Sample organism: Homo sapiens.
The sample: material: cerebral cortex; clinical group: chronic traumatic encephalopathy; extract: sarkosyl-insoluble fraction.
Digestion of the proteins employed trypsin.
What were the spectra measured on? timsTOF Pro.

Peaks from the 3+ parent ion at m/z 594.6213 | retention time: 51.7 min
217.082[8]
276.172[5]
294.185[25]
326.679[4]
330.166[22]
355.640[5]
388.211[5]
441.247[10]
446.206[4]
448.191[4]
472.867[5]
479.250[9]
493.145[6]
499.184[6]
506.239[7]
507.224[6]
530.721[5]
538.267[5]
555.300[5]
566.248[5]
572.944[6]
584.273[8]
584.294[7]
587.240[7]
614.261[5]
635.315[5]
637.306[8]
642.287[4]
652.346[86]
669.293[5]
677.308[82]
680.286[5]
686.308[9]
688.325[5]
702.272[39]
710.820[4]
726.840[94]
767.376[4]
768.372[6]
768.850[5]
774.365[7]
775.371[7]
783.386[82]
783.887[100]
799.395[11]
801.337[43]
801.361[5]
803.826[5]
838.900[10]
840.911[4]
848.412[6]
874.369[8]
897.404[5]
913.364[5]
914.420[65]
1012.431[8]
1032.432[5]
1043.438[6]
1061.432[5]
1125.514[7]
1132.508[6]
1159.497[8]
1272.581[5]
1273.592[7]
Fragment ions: 294.185 -> y2 +FK | 441.247 -> y3 +F | 555.300 -> y4 +N | 652.346 -> y5 +P | 326.679 -> y5++ | 767.376 -> y6 +D | 584.273 -> y9++ +RED | 677.308 -> y11++ +AD | 726.840 -> y12++ +V | 783.386 -> y13++ +L | 217.082 -> b2 +SE | 330.166 -> b3 +L | 276.172 -> y2-H2O | 538.267 -> y4-NH3 | 635.315 -> y5-NH3 | 774.365 -> y13-H2O++ | 838.900 -> y14-H2O++ | 506.239 -> PNFF internal | 783.887 -> y13++ isotope
Call: SELVADREDDPNFFK (confidence 0.99)
PTMs: none
Formula: C78H116N20O28
Calculated monoisotopic mass: 1780.8268 Da
Precursor mass error: +8.6 ppm
Intensity explained: 59%
Protein: Glutamate dehydrogenase 2, mitochondrial (GLUD2, P49448)
Precursor neutral mass: 1780.842 Da
Cleavage: one end was not made by the enzyme
Order not fixed by the main ion series: S1-E2, A5-D6, R7-D9, F14-K15